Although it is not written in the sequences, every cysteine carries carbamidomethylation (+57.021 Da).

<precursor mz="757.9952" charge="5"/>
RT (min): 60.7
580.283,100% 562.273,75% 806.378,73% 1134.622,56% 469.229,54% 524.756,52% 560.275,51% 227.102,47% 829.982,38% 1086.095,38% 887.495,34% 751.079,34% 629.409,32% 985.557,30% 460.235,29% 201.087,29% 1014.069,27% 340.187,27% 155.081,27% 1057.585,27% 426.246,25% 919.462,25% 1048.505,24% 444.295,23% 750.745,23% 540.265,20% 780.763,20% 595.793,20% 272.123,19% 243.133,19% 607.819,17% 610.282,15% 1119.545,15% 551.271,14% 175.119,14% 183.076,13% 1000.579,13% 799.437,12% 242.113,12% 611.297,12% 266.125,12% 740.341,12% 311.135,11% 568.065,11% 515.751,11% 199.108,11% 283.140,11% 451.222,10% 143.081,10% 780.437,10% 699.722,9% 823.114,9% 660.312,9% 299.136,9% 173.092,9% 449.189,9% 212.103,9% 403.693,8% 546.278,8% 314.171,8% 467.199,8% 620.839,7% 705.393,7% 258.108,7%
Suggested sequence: HQNSLPELEAAEAGAPGSGPVDLFRELLEEGKGVIR [confident, 99%]
Mass error: +0.3 ppm | Share of listed intensity explained: 84% | Backbone bonds with an ion: 21 of 35 | Source protein: Leukocyte receptor cluster member 1 (LENG1, Q96BZ8) | Location: 56-91 | Organism: Homo sapiens | Observed mass: 3784.940 Da | Stretches of unproven order: H1-Q2, N3-S4, P6-E7, G14-A15, P20-D22, L23-L27, G31-K32, G33-I35
Marked peaks: 175.119 (y1), 444.295 (y4), 629.409 (y6), 887.495 (y8), 1000.579 (y9), 829.982 (y14++), 985.557 (y17++), 1014.069 (y18++), 1057.585 (y19++), 705.393 (y19+++), 1086.095 (y20++), 1134.622 (y21++), 799.437 (y23+++), 823.114 (y24+++), 266.125 (b2), 467.199 (b4), 580.283 (b5), 806.378 (b7), 403.693 (b7++), 919.462 (b8), 460.235 (b8++), 1048.505 (b9), 524.756 (b9++), 1119.545 (b10), 560.275 (b10++), 595.793 (b11++), 660.312 (b12++), 449.189 (b4-H2O), 562.273 (b5-H2O), 515.751 (b9-H2O++), 551.271 (b10-H2O++), 143.081 (internal AA), 155.081 (internal PG), 173.092 (internal EA-CO), 183.076 (internal EA-H2O), 199.108 (internal PE-CO), 201.087 (internal EA), 227.102 (internal PE), 242.113 (internal PGS), 243.133 (internal EL), 258.108 (internal EAG), 272.123 (internal EAA), 283.140 (internal GAPG), 299.136 (internal PGSG), 314.171 (internal LEA), 340.187 (internal LPE), 469.229 (internal PELE), 540.265 (internal PELEA)

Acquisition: The biological source of the sample is Homo sapiens. Enzymatic digestion was performed using trypsin. Note that fragmentation was by HCD.